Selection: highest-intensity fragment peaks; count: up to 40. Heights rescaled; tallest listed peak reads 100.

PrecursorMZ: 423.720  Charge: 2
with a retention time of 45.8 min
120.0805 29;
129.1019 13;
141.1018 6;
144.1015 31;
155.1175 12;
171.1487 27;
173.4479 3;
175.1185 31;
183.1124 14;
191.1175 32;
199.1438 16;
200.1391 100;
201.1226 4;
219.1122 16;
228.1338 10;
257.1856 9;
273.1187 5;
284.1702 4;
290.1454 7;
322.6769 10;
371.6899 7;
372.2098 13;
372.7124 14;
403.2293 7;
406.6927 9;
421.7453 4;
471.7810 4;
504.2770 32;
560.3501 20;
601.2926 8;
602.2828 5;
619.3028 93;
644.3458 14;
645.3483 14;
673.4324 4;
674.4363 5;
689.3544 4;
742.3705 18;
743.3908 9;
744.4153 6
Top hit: NIDTIDR
Posterior probability: 99%
Modified residues: none
Chemical formula: C34H59N11O14
Monoisotopic mass: 845.4243 Da
Matched intensity: 45%
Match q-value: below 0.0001
Source protein: Substrate-binding domain-containing protein (WMQ36_30060, A0ABV1DFR0)
Protein's organism: Enterocloster hominis
Observed mass: 845.425 Da
Residues the ladder does not order: N1-I2
What each peak is:
175.12: y1
200.14: a2
228.13: b2
273.12: y2-NH3
290.15: y2
403.23: y3
504.28: y4
601.29: y5-H2O
602.28: y5-NH3
619.30: y5

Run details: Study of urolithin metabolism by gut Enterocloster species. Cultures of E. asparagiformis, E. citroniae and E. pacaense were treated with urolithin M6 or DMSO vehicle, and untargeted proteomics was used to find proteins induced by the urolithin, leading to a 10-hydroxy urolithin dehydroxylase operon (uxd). Anaerobic cultures treated 4 h with 50 µM urolithin M6 or DMSO; cells pelleted, PBS-washed, sonicated in Tris/NaCl lysis buffer with protease inhibitors; soluble proteins analysed by untargeted LC-MS/MS on an Orbitrap Fusion. Experimental condition: material: cell lysate; treatment: vehicle (DMSO); time: 4 h. Proteins were digested with trypsin. The peptides were measured on Orbitrap Fusion.